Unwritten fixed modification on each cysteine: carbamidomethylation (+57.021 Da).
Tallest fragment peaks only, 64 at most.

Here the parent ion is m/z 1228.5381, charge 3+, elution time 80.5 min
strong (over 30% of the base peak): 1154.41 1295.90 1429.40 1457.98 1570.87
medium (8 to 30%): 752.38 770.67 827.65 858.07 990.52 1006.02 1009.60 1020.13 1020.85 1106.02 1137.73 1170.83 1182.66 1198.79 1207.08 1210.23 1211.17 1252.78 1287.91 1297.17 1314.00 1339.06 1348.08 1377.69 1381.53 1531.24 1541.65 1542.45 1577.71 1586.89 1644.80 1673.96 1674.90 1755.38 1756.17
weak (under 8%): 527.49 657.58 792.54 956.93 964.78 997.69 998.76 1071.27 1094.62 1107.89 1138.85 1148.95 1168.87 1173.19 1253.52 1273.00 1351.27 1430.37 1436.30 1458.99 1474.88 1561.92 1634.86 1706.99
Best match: GSQGSQGPAGPP(ox)GP(ox)P(ox)GPP(ox)GPP(ox)GVSGGGYDFGFEGDFYR 0.25 or GSQGSQGPAGP(ox)P(ox)GPP(ox)GPP(ox)GPP(ox)GVSGGGYDFGFEGDFYR 0.05
Measured neutral mass: 3682.592 Da
Peak assignments (top candidate):
527.49 b6-18
657.58 y5
770.67 b9
827.65 b10
990.52 y8
1006.02 b23^2
1009.60 a12
1020.85 y19^2
1094.62 b13
1137.73 y9
1138.85 y9 isotope
1154.41 y22^2
1182.66 y23^2
1252.78 y10
1295.90 y25^2
1339.06 b30-18^2
1348.08 b30^2
1377.69 b16
1429.40 y28^2
1457.98 y29^2
1474.88 b17
1586.89 y14
1644.80 b19
1673.96 y15 or b36^2
1755.38 b37^2

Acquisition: Taxon: Mus musculus. Conditions of this sample: strain: C57BL/6J; material: soleus muscle; treatment: hypergravity. The peptides result from digestion with trypsin. The peptides were measured on LTQ Orbitrap Elite. Fragments were measured at unit resolution, so match them within 0.5 m/z.